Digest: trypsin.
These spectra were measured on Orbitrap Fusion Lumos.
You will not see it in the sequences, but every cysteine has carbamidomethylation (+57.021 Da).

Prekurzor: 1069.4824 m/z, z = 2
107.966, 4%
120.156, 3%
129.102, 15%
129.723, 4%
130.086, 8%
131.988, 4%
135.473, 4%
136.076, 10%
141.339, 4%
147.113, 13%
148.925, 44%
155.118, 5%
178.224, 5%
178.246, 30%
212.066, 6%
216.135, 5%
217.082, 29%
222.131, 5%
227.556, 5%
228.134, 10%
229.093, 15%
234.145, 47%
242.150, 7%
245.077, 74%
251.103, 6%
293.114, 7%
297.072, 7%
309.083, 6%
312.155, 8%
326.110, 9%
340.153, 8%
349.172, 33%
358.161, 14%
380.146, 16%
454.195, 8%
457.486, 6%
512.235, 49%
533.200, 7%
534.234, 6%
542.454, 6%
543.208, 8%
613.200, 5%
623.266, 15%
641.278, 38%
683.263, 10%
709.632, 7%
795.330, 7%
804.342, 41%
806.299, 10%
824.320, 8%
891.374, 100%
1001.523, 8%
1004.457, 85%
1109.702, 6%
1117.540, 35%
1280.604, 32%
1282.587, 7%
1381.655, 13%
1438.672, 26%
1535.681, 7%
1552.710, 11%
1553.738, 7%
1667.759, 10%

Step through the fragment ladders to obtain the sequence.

For precursor m/z 1069.4824 and charge 2+: neutral mass 2136.950 Da.

y series read C-terminus first; origin at water plus a proton (19.018):
y1 147.113: +128.095 = K
y2 234.145: +87.032 = S
y3 349.172: +115.027 = D
y4 512.235: +163.063 = Y
y5 641.278: +129.043 = E
y6 804.342: +163.064 = Y
y7 891.374: +87.032 = S
y8 1004.457: +113.083 = L/I
y9 1117.540: +113.083 = L/I
y10 1280.604: +163.064 = Y
y11 1381.655: +101.051 = T
y12 1438.672: +57.017 = G
y13 1552.710: +114.038 = N
Spacing between the final y ion and MH+: 585.25 = a stretch of undetermined residues

b ladder from the N-terminus, baseline proton = 1.007:
b2 245.077: +244.070 = maybe D + E, or M(+15.99) + P; order not shown
b3 358.161: +113.084 = L/I

b 358.161 plus y 1552.710 differs from the neutral mass plus two protons by 228.09 = maybe D + L/I, or E + V, or M + P, or N + N; order not shown

Result: [244.070 Da]L[228.09 Da]NGTYLLSYEYDSK, incomplete where a mass is shown. L is written for L/I.

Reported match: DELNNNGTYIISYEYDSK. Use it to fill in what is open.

244.070 Da is DE, whose residues add up to 244.070.
228.09 Da is NN, whose residues add up to 228.086.
Its calculated mass is 2136.949 Da, and the precursor gives 2136.950.

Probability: 99%
Fragment ions: y1-H2O 129.102, y1-NH3 130.086, immonium Y 136.076, y1 147.113, y2-H2O 216.135, a2 217.082, internal-LN 228.134, internal-NN 229.093, y2 234.145, b2 245.077, internal-SY 251.103, internal-YE 293.114, b3-H2O 340.153, y3 349.172, b3 358.161, internal-SYE 380.146, b4-H2O 454.195, y4 512.235, internal-SYEY 543.208, y5-H2O 623.266, y5 641.278, b6-NH3 683.263, y6 804.342, y7 891.374, y8 1004.457, y9 1117.540, y10 1280.604, y11 1381.655, y12 1438.672, y13-NH3 1535.681, y13 1552.710